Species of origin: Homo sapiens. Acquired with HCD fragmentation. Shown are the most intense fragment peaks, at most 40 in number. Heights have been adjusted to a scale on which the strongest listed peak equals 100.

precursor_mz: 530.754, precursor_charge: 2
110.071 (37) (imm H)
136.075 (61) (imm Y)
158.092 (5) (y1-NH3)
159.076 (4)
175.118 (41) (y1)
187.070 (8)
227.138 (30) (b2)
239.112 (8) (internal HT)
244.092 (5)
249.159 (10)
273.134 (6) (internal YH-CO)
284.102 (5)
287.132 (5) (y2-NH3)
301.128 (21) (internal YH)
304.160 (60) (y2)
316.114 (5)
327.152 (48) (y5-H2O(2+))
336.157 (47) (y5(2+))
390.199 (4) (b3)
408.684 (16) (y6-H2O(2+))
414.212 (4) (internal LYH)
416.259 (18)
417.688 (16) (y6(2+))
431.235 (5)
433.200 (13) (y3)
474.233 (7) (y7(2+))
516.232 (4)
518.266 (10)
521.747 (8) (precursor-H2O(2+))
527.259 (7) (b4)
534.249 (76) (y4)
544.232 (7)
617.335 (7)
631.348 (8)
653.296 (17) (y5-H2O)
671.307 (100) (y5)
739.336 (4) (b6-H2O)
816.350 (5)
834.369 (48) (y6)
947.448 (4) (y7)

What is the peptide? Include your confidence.
[+42.0106]-ALYHTEER - 99%

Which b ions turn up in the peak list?
b2, b3 and b4.

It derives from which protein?
Inorganic pyrophosphatase 2, mitochondrial (PPA2, Q9H2U2), residues 33 to 40.